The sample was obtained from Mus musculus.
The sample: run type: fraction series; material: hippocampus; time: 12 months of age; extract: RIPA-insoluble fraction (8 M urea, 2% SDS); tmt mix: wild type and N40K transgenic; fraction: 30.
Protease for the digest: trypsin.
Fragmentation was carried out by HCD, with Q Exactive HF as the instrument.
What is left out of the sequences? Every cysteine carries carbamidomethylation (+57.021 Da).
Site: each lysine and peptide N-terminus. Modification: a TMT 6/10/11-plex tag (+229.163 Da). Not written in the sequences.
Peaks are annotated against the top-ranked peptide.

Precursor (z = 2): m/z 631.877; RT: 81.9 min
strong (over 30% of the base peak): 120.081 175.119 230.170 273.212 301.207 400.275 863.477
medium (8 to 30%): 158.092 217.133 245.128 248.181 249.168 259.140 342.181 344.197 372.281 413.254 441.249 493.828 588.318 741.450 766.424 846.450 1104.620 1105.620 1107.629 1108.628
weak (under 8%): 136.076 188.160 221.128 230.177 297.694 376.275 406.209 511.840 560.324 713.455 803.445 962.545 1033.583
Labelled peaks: b1 at 301.207; b2 at 400.275; intact tag at 230.170; y7 at 863.477; a1 at 273.212; imm(F) at 120.081; y1 at 175.119; int VPPF at 441.249; int PPF at 342.181; a2 at 372.281; b5 at 741.450; int PF at 245.128; y7-NH3 at 846.450; y2-NH3 at 259.140; y1-NH3 at 158.092; int PFV at 344.197; int PPFVF at 588.318; y6 at 766.424; int PF-CO at 217.133; y8 at 962.545; y3-NH3 at 406.209; a5 at 713.455
Peptide call: AVPPFVFTR
P(correct): 99%
Share of listed intensity explained: 78% | Cleavages seen: 5 of 8 | Protein: Tumor suppressor candidate 2 (Tusc2, Q9WVF8) | Protein's organism: Mus musculus